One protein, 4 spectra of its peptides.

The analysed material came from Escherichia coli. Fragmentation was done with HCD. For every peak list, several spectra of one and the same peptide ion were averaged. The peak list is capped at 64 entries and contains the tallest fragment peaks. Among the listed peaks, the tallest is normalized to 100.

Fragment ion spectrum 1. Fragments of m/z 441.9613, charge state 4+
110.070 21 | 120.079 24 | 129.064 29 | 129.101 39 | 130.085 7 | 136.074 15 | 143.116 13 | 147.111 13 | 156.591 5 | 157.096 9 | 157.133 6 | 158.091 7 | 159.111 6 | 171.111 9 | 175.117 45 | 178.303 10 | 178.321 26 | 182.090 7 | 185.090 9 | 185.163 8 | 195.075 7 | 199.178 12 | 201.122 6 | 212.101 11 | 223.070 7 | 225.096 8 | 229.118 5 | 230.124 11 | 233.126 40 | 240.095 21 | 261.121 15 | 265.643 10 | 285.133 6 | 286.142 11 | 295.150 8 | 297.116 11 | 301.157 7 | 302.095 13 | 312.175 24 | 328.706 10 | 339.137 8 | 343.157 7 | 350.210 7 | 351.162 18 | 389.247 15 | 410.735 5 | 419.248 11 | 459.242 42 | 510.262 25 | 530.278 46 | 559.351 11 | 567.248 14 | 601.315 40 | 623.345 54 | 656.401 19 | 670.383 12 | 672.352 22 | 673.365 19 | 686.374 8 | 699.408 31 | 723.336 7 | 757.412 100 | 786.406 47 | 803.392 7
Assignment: E[-18.0106]QGVNSHVEMAAAFHR
ID confidence: almost certain, 99%
Peak annotations: 110.070: Imm-H | 120.079: Imm-F | 156.591: y2++ | 158.091: y1-NH3 | 175.117: y1 | 212.101: a2 | 223.070: b2-NH3 | 230.124: y3++ | 240.095: b2 | 265.643: y4++ | 295.150: y2-NH3 | 297.116: b3 | 301.157: y5++ | 312.175: y2 | 339.137: internal NSH | 459.242: y3 | 530.278: y4 | 601.315: y5 | 672.352: y6 | 673.365: y6 M+1 | 803.392: y7

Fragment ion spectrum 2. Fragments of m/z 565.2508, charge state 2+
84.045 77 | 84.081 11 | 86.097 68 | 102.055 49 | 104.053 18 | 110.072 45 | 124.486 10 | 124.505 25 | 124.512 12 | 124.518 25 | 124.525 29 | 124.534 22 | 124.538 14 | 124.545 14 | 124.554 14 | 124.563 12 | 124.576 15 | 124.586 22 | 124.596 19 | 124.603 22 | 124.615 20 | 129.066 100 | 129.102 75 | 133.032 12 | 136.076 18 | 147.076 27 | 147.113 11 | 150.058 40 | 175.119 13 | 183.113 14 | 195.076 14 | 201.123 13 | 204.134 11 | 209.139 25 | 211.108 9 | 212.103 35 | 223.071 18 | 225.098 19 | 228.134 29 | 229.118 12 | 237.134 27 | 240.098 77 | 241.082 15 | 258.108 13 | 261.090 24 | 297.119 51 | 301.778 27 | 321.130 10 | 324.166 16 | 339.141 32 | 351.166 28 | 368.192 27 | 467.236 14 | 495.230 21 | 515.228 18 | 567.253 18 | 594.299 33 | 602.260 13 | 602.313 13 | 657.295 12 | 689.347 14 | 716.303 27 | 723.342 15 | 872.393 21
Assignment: EQGVNSHVEM
ID confidence: almost certain, 99%
Peak annotations: 84.045: Imm-E-H2O | 102.055: a1 | 104.053: Imm-M | 110.072: Imm-H | 150.058: y1 | 240.098: b2-H2O | 241.082: b2-NH3 | 258.108: b2 | 261.090: y2-H2O | 297.119: b3-H2O | 321.130: internal NSH-H2O | 324.166: internal SHV | 339.141: internal NSH | 515.228: y4 | 602.260: y5 | 716.303: y6 | 872.393: y8

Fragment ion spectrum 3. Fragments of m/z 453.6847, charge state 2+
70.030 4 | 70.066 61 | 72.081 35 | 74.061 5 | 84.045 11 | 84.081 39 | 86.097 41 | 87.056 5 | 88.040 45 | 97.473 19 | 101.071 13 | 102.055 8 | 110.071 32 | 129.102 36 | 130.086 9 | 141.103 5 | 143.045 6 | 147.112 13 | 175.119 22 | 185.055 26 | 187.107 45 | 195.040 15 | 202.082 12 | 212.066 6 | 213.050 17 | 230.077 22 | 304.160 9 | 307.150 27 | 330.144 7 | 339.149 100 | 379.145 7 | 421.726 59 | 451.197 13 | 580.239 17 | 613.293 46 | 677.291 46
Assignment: DNPEM[+15.9949]ER
ID confidence: almost certain, 99%
Peak annotations: 70.066: Imm-P | 84.045: Imm-E-H2O | 87.056: Imm-N | 88.040: a1 | 102.055: Imm-E | 175.119: y1 | 202.082: a2 | 212.066: b2-H2O | 213.050: b2-NH3 | 230.077: b2 | 304.160: y2 | 307.150: y5-CH4SO++ | 330.144: y5-H2O++ | 339.149: y5++ | 451.197: y3 | 580.239: y4 | 613.293: y5-CH4SO | 677.291: y5

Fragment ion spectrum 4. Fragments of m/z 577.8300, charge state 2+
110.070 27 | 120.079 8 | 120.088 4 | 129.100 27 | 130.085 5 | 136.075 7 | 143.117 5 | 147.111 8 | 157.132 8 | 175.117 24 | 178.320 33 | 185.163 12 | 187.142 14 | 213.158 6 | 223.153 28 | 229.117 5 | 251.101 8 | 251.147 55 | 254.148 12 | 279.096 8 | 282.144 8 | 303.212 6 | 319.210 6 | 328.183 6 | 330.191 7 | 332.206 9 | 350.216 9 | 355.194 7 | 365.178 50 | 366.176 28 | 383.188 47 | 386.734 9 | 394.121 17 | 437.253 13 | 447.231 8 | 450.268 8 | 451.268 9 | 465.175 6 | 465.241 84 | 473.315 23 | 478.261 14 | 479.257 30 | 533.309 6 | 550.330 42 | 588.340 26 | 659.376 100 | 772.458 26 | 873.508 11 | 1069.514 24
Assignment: E[-18.0106]GITIADAVKR
ID confidence: almost certain, 99%
Peak annotations: 175.117: y1 | 254.148: a3 | 282.144: b3 | 303.212: y2 | 330.191: y6++ | 355.194: a4 | 365.178: b4-H2O | 383.188: b4 | 386.734: y7++ | 437.253: y8++ | 473.315: y4 | 478.261: b5-H2O | 588.340: y5 | 659.376: y6 | 772.458: y7 | 873.508: y8

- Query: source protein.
  Phosphoribosylformylglycinamidine synthase (purL, P15254).

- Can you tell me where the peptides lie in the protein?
  DNPEMER (473-479), EGITIADAVKR (629-639), EQGVNSHVEM (1047-1056), EQGVNSHVEMAAAFHR (1047-1062).

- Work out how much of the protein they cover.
  In residues: 34 of 1295, or 3%.